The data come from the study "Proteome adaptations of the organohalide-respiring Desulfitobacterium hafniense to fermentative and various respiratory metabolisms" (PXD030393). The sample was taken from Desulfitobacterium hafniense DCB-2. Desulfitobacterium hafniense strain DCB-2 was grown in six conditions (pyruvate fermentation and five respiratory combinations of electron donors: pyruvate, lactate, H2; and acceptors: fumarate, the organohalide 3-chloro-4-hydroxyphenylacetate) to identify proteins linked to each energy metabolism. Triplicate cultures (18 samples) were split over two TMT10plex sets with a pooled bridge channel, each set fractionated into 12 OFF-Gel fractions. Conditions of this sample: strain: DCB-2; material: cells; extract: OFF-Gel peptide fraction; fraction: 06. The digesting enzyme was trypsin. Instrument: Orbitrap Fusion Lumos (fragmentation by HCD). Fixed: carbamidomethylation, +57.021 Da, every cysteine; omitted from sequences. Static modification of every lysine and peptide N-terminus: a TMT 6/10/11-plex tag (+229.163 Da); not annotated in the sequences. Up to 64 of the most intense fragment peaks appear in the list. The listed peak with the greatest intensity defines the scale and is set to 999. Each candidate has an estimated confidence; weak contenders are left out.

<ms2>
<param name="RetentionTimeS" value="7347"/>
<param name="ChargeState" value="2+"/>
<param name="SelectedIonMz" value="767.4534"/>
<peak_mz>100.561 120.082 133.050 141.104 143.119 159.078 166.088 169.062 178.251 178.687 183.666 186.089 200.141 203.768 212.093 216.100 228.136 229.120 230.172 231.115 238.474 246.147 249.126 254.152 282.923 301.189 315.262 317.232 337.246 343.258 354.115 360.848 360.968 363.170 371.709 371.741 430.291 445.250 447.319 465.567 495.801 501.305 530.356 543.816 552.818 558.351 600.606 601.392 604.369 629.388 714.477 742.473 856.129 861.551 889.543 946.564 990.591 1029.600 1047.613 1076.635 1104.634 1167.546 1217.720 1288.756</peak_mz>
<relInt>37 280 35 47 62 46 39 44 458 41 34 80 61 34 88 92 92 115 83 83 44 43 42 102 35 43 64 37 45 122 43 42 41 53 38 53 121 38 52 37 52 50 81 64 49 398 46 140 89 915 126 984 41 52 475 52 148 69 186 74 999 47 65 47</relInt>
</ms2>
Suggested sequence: ISQALFTGGIANL
P(correct): 0.99
Modifications: only the fixed ones | Formula: C67[13C]4H117N16[15N]O20 | Monoisotopic mass: 1532.8765 Da | Mass error: +10.2 ppm | Backbone bonds with an ion: 11 of 12 | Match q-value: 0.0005 | Organism: Desulfitobacterium hafniense | Order not shown by the fragments: N12-L13
Marked peaks: 120.082 imm(F), 159.078 internal TG, 186.089 internal AN, 216.100 internal SQ, 228.136 y2-H2O, 229.120 y2-NH3, 230.172 cleaved tag, 231.115 internal FT-H2O, 246.147 y2, 249.126 internal FT, 315.262 a1, 343.258 b1, 363.170 internal FTGG, 430.291 b2, 530.356 a3, 558.351 b3, 601.392 a4, 629.388 b4, 714.477 a5, 742.473 b5, 861.551 a6, 889.543 b6, 990.591 b7, 1029.600 b8-H2O, 1047.613 b8, 1076.635 a9, 1104.634 b9, 1217.720 b10, 1288.756 b11